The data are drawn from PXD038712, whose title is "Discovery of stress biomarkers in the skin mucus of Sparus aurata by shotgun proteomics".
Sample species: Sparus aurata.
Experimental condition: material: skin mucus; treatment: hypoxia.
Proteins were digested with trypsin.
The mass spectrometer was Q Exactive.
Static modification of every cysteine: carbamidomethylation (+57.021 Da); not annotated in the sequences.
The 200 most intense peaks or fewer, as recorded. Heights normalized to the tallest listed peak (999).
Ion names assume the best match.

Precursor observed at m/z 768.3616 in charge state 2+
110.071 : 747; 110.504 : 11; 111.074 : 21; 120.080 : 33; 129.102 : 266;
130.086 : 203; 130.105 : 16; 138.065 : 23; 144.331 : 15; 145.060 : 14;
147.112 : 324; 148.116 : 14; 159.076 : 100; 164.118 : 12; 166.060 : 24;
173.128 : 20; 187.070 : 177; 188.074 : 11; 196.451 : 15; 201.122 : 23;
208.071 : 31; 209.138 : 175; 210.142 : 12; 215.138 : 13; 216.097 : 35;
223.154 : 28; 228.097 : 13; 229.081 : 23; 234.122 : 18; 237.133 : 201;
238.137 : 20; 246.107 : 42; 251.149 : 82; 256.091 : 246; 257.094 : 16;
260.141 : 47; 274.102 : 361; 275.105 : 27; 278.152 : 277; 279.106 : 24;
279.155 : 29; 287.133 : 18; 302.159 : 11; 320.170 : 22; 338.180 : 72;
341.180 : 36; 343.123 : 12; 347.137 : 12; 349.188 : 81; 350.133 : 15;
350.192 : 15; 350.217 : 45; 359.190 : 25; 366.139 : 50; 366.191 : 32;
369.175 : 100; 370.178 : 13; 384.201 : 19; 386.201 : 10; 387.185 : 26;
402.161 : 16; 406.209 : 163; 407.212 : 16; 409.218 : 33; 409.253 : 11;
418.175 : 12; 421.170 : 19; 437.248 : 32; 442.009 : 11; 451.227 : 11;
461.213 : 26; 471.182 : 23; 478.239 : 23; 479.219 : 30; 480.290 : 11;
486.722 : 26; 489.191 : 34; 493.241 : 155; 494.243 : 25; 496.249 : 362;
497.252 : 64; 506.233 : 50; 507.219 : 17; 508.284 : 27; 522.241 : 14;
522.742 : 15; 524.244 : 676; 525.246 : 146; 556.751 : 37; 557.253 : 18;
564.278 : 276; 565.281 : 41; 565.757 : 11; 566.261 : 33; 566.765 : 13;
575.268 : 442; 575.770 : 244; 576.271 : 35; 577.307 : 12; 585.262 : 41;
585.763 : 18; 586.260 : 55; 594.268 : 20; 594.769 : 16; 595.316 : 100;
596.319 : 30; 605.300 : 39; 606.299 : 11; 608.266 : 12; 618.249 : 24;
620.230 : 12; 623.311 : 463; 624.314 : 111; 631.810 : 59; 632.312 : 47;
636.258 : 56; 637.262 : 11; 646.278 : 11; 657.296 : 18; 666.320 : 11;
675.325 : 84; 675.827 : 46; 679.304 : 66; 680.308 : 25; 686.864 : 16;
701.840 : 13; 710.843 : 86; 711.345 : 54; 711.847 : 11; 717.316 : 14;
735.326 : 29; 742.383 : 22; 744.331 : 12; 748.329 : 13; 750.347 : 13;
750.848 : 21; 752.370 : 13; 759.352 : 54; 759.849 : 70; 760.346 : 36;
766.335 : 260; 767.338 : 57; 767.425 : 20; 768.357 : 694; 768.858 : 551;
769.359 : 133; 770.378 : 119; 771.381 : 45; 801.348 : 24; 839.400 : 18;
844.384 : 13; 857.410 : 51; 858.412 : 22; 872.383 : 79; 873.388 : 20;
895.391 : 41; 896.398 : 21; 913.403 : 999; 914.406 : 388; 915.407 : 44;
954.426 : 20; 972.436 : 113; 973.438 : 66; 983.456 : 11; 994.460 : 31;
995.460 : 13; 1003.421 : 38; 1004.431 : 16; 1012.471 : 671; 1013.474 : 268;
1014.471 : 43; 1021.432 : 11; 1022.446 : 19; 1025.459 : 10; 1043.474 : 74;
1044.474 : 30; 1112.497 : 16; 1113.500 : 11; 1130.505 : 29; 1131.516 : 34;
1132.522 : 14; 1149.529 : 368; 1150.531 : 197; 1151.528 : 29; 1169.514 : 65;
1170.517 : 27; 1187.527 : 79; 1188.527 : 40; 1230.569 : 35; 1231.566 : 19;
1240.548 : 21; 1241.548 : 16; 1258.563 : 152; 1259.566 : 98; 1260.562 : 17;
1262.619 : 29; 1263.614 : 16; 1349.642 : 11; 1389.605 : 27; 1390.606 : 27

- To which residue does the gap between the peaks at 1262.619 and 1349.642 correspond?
  Here the gap is 87.023, a match for serine (S) with its residue mass of 87.032.

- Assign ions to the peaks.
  {"147.112": "y1", "278.152": "y2", "349.188": "y3", "406.209": "y4", "493.241": "y5", "564.278": "y6", "679.304": "y7", "766.335": "y8", "913.403": "y9", "1012.471": "y10", "1149.529": "y11", "575.268": "y11 2+", "1262.619": "y12", "631.810": "y12 2+", "1349.642": "y13", "675.325": "y13 2+", "710.843": "y14 2+", "187.070": "b2", "274.102": "b3", "387.185": "b4", "524.244": "b5", "623.311": "b6", "770.378": "b7", "857.410": "b8", "972.436": "b9", "486.722": "b9 2+", "1043.474": "b10", "522.241": "b10 2+", "1130.505": "b11", "565.757": "b11 2+", "1187.527": "b12", "594.268": "b12 2+", "1258.563": "b13", "1389.605": "b14", "129.102": "y1-H2O", "130.086": "y1-NH3", "260.141": "y2-H2O", "748.329": "y8-H2O", "895.391": "y9-H2O", "994.460": "y10-H2O", "1131.516": "y11-H2O", "566.261": "y11-H2O 2+", "666.320": "y13-H2O 2+", "701.840": "y14-H2O 2+", "256.091": "b3-H2O", "369.175": "b4-H2O", "506.233": "b5-H2O", "605.300": "b6-H2O", "752.370": "b7-H2O", "839.400": "b8-H2O", "954.426": "b9-H2O", "1025.459": "b10-H2O", "1112.497": "b11-H2O", "556.751": "b11-H2O 2+", "1169.514": "b12-H2O", "585.262": "b12-H2O 2+", "1240.548": "b13-H2O", "159.076": "a2", "246.107": "a3", "359.190": "a4", "496.249": "a5", "595.316": "a6", "742.383": "a7", "1230.569": "a13", "759.352": "prec-H2O 2+", "759.849": "prec-NH3 2+", "768.357": "prec 2+", "145.060": "internal SG", "173.128": "internal SL-CO", "201.122": "internal SL", "209.138": "internal HV-CO", "216.097": "internal ASG", "223.154": "internal LH-CO", "237.133": "internal HV", "251.149": "internal LH", "287.133": "internal ASGA", "320.170": "internal SLH-H2O", "338.180": "internal SLH", "347.137": "internal SGAM", "350.133": "internal FSD", "350.217": "internal LHV", "384.201": "internal HVF", "409.218": "internal ASLH", "421.170": "internal FSDA", "437.248": "internal SLHV", "110.071": "imm H", "120.080": "imm F", "111.074": "imm H M+1", "130.105": "y1-H2O M+1", "148.116": "y1 M+1", "188.074": "b2 M+1", "210.142": "internal HV-CO M+1", "238.137": "internal HV M+1", "257.094": "b3-H2O M+1", "275.105": "b3 M+1", "279.155": "y2 M+1", "350.192": "y3 M+1", "370.178": "b4-H2O M+1", "407.212": "y4 M+1", "494.243": "y5 M+1", "497.252": "a5 M+1", "522.742": "b10 2+ M+1", "525.246": "b5 M+1", "557.253": "b11-H2O 2+ M+1", "565.281": "y6 M+1", "566.765": "y11-H2O 2+ M+1", "575.770": "y11 2+ M+1", "576.271": "y11 2+ M+2", "585.763": "b12-H2O 2+ M+1", "594.769": "b12 2+ M+1", "596.319": "a6 M+1", "606.299": "b6-H2O M+1", "624.314": "b6 M+1", "632.312": "y12 2+ M+1", "675.827": "y13 2+ M+1", "680.308": "y7 M+1", "711.345": "y14 2+ M+1", "711.847": "y14 2+ M+2", "760.346": "prec-NH3 2+ M+1", "767.338": "y8 M+1", "768.858": "prec 2+ M+1", "769.359": "prec 2+ M+2", "771.381": "b7 M+1", "858.412": "b8 M+1", "896.398": "y9-H2O M+1", "914.406": "y9 M+1", "915.407": "y9 M+2", "973.438": "b9 M+1", "995.460": "y10-H2O M+1", "1013.474": "y10 M+1", "1014.471": "y10 M+2", "1044.474": "b10 M+1", "1113.500": "b11-H2O M+1", "1132.522": "y11-H2O M+1", "1150.531": "y11 M+1", "1151.528": "y11 M+2", "1170.517": "b12-H2O M+1", "1188.527": "b12 M+1", "1231.566": "a13 M+1", "1241.548": "b13-H2O M+1", "1259.566": "b13 M+1", "1260.562": "b13 M+2", "1263.614": "y12 M+1", "1390.606": "b14 M+1"}

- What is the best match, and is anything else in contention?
  #1 DASLHVFSDASGAMK: 99%

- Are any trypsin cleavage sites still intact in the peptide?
  There are none.